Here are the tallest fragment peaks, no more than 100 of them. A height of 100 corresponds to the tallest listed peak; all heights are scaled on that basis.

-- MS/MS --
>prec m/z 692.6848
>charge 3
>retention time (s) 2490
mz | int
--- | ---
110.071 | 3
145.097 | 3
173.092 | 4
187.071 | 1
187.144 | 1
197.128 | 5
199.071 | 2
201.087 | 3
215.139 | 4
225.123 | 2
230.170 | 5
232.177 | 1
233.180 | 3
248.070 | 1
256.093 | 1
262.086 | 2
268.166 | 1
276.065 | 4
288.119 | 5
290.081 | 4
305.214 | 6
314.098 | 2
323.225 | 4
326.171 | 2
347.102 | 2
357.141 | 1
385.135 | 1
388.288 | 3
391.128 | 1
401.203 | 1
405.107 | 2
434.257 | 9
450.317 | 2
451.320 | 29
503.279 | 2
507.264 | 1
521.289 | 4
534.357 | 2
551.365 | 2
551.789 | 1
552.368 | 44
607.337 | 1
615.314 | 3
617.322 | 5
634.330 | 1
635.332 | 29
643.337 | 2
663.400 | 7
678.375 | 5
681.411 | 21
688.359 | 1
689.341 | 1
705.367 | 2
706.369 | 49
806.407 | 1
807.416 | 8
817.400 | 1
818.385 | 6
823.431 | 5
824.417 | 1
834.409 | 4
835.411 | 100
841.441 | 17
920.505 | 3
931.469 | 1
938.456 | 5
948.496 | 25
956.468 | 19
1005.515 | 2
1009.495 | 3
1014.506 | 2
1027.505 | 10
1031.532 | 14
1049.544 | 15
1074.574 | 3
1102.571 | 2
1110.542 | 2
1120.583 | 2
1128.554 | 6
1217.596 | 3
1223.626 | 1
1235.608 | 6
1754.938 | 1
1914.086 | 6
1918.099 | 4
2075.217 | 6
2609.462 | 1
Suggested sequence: (tmtpro)-ESNAELTADC(cam)ETK(tmtpro)
Estimated confidence: 99%
Modifications: a TMTpro tag on the N-terminus, carbamidomethylation on C10 and a TMTpro tag on K13
Mass error: -0.6 ppm
Intensity explained: 87%
Backbone bonds with an ion: 12 of 12
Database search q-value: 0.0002
Measured neutral mass: 2075.033 Da
Residues whose order the peaks leave open: none
Fragment ions: 451.32: y1; 552.37: y2; 681.41: y3; 841.44: y4; 956.47: y5; 1027.51: y6; 1128.55: y7; 434.26: b1; 521.29: b2; 635.33: b3; 706.37: b4; 835.41: b5; 948.50: b6; 1049.54: b7; 1120.58: b8; 1235.61: b9; 534.36: y2-18; 663.40: y3-18; 823.43: y4-18; 824.42: y4-17; 938.46: y5-18; 1009.50: y6-18; 1110.54: y7-18; 1223.63: y8-18; 503.28: b2-18; 617.32: b3-18; 688.36: b4-18; 689.34: b4-17; 817.40: b5-18; 818.39: b5-17; 931.47: b6-17; 1031.53: b7-18; 1102.57: b8-18; 1217.60: b9-18; 607.34: a3; 678.38: a4; 807.42: a5; 920.51: a6; 145.10: internal TA-28; 173.09: internal TA; 187.07: internal AD; 187.14: internal LT-28; 197.13: internal LT-18; 201.09: internal AE; 215.14: internal LT; 248.07: internal DC(cam)-28; 262.09: internal C(cam)E-28; 276.07: internal DC(cam); 288.12: internal TAD; 290.08: internal C(cam)E; 347.10: internal ADC(cam); 391.13: internal C(cam)ET; 401.20: internal LTAD; 405.11: internal DC(cam)E; 305.21: tag ion

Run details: Sample species: Rattus norvegicus. The sample: material: hippocampus; time: aged (70 weeks old at start); tmt mix: ethanol gavage and water gavage rats; fraction: 9. For digestion, trypsin was used. Which instrument? Q Exactive HF.